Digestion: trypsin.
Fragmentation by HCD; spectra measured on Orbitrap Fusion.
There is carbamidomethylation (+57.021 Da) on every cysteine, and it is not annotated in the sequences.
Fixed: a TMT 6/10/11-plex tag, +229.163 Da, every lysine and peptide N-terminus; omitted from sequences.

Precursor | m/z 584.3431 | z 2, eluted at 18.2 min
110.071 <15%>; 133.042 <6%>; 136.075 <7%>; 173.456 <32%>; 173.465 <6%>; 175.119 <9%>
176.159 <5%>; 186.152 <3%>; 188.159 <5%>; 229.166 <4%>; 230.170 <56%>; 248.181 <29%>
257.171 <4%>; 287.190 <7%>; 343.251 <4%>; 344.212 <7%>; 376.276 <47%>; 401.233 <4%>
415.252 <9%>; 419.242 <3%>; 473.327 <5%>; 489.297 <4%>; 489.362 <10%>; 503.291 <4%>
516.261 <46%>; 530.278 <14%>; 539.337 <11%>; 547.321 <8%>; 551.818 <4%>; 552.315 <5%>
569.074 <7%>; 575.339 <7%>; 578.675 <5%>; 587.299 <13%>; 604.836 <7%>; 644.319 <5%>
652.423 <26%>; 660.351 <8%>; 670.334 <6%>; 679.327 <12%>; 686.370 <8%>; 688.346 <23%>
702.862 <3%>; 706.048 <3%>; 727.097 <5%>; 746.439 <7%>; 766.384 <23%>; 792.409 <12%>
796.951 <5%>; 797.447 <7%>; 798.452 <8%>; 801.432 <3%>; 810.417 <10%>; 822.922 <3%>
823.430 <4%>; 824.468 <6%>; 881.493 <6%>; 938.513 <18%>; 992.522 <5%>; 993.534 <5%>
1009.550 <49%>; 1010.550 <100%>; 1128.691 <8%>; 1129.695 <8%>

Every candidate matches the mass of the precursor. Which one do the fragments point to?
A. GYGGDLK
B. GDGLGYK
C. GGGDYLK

Chosen: C (GGGDYLK).

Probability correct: 99%
Ions assigned:
ion	m/z
imm Y	136.075
cleaved tag	230.170
b1	287.190
b2	344.212
y1	376.276
b3	401.233
y2	489.362
b4	516.261
precursor-H2O^2	575.339
y3	652.423
b5	679.327
b6	792.409
y5	824.468
y6	881.493